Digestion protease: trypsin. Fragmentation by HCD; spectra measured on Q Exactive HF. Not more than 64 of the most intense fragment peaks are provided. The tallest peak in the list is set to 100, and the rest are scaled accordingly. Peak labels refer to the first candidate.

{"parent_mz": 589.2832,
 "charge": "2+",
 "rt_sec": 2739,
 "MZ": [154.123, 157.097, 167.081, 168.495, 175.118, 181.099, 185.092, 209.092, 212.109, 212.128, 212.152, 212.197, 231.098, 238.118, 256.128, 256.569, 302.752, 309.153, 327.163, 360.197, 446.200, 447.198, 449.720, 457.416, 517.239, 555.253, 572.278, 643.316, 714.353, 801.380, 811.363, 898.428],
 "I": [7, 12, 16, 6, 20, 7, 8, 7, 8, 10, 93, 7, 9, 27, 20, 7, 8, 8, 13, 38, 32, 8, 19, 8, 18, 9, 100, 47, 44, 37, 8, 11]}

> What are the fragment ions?
y1 +R 175.118 | y3 +AN 360.197 | y5 +PD 572.278 | y6 +A 643.316 | y7 +A 714.353 | y8 +S 801.380 | y9 +P 898.428 | y9(2+) 449.720 | b2 +(pyro)-QP 209.092 | y5-NH3 555.253 | b5-H2O 446.200 | b6-H2O 517.239 | a2 181.099 | internal-PS-CO 157.097 | internal-PS-H2O 167.081 | internal-PS 185.092 | internal-APS-H2O 238.118 | internal-APS 256.128 | internal-APSA 327.163

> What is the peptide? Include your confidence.
- (pyro)-QPAPSAAPDANR 0.99

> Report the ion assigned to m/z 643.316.
Peak m/z 643.316 -> y6: the last 6 residues (APDANR), charge 1+.

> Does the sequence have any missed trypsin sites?
None.

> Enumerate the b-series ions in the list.
b2.

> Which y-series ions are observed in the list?
y1, y3, y5, y6, y7, y8 and y9.